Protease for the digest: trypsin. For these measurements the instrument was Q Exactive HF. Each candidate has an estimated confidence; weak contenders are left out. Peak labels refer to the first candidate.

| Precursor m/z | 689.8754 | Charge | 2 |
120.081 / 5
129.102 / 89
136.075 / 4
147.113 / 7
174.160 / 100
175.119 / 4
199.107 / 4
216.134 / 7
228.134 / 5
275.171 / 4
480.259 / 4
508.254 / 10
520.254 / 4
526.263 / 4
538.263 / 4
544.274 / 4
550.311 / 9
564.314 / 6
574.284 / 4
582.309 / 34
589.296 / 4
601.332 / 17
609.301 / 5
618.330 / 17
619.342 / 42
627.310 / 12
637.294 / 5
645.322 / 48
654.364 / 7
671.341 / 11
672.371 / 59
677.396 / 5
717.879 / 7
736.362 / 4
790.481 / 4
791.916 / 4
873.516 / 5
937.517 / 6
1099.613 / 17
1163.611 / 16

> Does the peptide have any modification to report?
Yes, this peptide carries oxidation on M5.

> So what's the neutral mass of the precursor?
1377.736 Da; that is (m/z − 1.00728) times 2.

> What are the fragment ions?
y9++: 582.31
y9-CH4SO: 1099.61
y9: 1163.61
y9-CH4SO++: 550.31
b2: 216.13
y4: 564.31
y7: 937.52
y5: 677.40
y7-CH4SO: 873.52
imm F: 120.08
y6: 790.48
b2-NH3: 199.11
y1: 175.12

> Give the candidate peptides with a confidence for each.
1. SKPEM[Oxidation]LIELFR (confidence 98%)

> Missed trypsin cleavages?
There are none.

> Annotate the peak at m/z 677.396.
That's y5 at m/z 677.396, in other words the last 5 residues (IELFR), charge 1+.

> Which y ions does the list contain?
y1, y4, y5, y6, y7 and y9.

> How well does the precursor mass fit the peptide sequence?
Against the calculated m/z of 689.8736, the error is +2.6 ppm.